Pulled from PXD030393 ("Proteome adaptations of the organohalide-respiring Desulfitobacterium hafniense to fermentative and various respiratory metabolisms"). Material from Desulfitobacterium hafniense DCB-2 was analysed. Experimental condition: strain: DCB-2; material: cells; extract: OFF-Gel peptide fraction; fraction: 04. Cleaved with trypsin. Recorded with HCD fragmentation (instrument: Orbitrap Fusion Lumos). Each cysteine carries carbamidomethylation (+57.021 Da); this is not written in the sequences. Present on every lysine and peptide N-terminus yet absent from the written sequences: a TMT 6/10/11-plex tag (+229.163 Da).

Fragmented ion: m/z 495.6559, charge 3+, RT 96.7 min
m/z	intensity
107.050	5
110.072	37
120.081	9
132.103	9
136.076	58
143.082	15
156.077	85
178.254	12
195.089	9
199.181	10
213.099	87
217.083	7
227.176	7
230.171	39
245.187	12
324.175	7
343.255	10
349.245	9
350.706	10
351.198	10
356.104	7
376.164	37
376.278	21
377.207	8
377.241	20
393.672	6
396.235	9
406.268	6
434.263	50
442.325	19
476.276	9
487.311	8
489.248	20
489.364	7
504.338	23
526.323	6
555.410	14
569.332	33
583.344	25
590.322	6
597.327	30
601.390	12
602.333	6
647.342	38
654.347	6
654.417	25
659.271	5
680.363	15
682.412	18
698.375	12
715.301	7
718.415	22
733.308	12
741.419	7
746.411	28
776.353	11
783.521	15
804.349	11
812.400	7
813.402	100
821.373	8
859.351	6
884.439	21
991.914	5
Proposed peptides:
* IVLLDTPQK, 90%
Mass error: +5.3 ppm
Cleavages seen: 7 of 8
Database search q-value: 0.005
Protein match: Glycosyl transferase group 1 (Dhaf_4176, B8FTU2)
Taxon: Desulfitobacterium hafniense
Stretches of unproven order: L4-D5
Annotation:
230.171	intact tag
504.338	y2
376.278	y1
442.325	b2
783.521	b5
555.410	b3
601.390	y3
343.255	b1
487.311	y2-17